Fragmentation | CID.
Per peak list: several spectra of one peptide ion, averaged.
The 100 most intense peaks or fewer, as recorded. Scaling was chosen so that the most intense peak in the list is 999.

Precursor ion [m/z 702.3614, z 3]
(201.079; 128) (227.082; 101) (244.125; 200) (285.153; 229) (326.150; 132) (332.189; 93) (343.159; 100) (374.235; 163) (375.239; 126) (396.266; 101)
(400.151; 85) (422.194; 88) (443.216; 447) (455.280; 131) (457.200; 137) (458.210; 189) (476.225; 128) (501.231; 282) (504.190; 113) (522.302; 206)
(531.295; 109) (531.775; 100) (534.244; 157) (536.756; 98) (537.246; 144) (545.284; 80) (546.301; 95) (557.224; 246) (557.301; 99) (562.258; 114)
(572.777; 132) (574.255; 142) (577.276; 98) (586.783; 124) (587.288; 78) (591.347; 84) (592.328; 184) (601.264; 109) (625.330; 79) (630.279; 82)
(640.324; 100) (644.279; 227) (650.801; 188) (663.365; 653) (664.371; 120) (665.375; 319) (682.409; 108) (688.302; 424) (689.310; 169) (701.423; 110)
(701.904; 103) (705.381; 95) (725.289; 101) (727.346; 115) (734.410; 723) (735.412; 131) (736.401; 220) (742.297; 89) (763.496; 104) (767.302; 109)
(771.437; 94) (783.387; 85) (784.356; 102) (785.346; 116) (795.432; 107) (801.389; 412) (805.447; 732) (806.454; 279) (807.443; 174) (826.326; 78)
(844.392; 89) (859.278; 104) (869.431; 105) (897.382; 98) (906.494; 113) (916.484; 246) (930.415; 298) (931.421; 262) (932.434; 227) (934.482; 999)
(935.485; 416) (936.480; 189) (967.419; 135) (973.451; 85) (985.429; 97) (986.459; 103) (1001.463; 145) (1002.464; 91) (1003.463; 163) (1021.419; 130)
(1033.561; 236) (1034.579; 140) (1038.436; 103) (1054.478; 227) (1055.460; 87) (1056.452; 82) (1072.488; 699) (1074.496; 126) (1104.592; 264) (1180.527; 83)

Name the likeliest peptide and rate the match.
LSNQMNLEAAVEAAAAFLNK [firm, 99%]

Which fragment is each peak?
ion	m/z
y9	934.482
y8	805.447
y7	734.410
b10	1072.488
y6	663.365
b4	443.216
b6	688.302
y9+i	935.485
b7	801.389
b8	930.415
y8+i	806.454
y11	1104.592
b8+i	931.421
b5-NH3	557.224
y9-H2O	916.484
y10	1033.561
AAAA internal	285.153
b8+2i	932.434
b10-H2O	1054.478
y2-NH3	244.125
y9+2i	936.480
y5	592.328
b6+i	689.310
y3	374.235
b9	1001.463
b5	574.255
y10+i	1034.579
y7+i	735.412
y6+i	664.371
b7-NH3	784.356
EAAA internal	343.159
y6²⁺	332.189
b9+i	1002.464
b10-NH3	1055.460
b7-H2O	783.387
a9	973.451
b10-NH3+i	1056.452

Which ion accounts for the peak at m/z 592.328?
At m/z 592.328: y5, corresponding to the last 5 residues (AFLNK), charge 1+.